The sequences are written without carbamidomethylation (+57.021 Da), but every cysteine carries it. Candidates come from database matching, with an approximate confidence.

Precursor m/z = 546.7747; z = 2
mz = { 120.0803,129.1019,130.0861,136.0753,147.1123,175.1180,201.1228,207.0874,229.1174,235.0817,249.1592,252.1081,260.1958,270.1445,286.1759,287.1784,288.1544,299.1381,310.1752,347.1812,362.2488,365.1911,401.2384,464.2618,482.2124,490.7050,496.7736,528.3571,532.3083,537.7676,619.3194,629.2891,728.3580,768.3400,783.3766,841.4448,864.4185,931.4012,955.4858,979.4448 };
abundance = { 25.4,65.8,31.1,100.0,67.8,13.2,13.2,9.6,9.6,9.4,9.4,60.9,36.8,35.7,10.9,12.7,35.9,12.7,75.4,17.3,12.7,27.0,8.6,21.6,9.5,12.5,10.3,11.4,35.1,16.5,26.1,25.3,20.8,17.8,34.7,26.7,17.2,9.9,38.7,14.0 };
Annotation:
* 120.08 = imm. F
* 129.10 = y1-H2O
* 130.09 = y1-NH3
* 136.08 = imm. Y
* 147.11 = y1
* 235.08 = b2-NH3
* 252.11 = b2
* 310.18 = y2
* 347.18 = b3-H2O
* 365.19 = b3
* 464.26 = b4
* 537.77 = precursor-H2O++
* 629.29 = y5
* 728.36 = y6
* 783.38 = b7
* 841.44 = y7
* 955.49 = y8
Best hit: HNIVFGDYK
Estimated confidence: 99%
Error: -4.7 ppm
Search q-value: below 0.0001
Residues the ladder does not order: F5-D7

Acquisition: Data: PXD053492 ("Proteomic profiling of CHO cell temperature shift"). Origin (species): Cricetulus griseus. The peptides result from digestion with trypsin. Acquisition details: instrument Orbitrap Eclipse, fragmentation HCD.